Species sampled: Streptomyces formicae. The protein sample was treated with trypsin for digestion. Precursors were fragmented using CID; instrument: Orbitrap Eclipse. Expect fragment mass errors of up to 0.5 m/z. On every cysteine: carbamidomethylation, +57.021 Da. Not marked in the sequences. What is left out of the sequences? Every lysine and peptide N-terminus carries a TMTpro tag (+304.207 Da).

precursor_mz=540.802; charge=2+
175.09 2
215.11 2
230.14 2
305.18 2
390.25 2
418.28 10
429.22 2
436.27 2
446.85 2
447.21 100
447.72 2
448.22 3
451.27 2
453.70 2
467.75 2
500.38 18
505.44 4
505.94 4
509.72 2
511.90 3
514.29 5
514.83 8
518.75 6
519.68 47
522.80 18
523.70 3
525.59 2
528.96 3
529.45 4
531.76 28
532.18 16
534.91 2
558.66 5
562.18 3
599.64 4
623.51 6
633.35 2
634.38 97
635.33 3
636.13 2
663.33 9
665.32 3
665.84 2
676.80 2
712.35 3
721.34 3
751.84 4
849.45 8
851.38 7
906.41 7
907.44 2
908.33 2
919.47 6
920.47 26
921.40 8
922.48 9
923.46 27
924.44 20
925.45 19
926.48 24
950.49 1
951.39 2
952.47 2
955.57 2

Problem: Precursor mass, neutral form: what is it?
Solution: The m/z less the proton mass (1.00728), all multiplied by 2, is 1079.589 Da.

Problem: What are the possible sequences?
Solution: LTDSQGR
Confidence in the match: 99%

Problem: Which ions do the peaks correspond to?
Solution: {"447.21": "y4", "634.38": "b3", "531.76": "prec-H2O²⁺", "418.28": "b1", "663.33": "y6", "849.45": "b5", "906.41": "b6", "635.33": "b3 isotope", "562.18": "y5", "721.34": "b4", "175.09": "y1", "907.44": "b6 isotope", "429.22": "y4-H2O"}

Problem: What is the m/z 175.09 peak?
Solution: Ion y1 is the peak at m/z 175.09: the last residue (R), charge 1+.

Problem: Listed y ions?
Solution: y1, y4, y5 and y6.